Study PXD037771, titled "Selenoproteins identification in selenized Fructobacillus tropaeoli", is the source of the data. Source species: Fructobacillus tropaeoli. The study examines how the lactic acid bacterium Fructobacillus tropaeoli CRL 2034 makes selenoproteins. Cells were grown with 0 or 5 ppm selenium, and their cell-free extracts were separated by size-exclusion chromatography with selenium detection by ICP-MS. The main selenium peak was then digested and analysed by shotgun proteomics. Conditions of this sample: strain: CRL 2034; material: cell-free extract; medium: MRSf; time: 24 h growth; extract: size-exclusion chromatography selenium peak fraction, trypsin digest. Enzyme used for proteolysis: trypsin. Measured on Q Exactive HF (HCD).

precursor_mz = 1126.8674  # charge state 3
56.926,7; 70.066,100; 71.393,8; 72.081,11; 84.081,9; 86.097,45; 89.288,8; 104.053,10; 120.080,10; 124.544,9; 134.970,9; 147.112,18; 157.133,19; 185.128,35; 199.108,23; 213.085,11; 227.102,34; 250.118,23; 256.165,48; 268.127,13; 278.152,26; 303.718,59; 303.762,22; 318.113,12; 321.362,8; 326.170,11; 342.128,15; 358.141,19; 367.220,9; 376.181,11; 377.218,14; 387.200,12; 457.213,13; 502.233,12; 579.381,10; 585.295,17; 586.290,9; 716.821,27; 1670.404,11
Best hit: ALAMDPDIMLFDEPTSALDPEMVGDVLDVMK
Chance of being right: 60%
Observed mass: 3377.580 Da
Peak annotations: 70.066 is immonium P; 72.081 is immonium V; 84.081 is immonium K-NH3; 86.097 is immonium L/I; 104.053 is immonium M; 120.080 is immonium F; 147.112 is y1; 157.133 is a2; 185.128 is b2; 199.108 is internal PT; 213.085 is internal DP; 227.102 is internal EP; 256.165 is b3; 278.152 is y2; 318.113 is internal AMD; 326.170 is internal PDI; 342.128 is internal DEP; 358.141 is internal PEM; 377.218 is y3; 387.200 is b4; 457.213 is internal PDIM; 502.233 is b5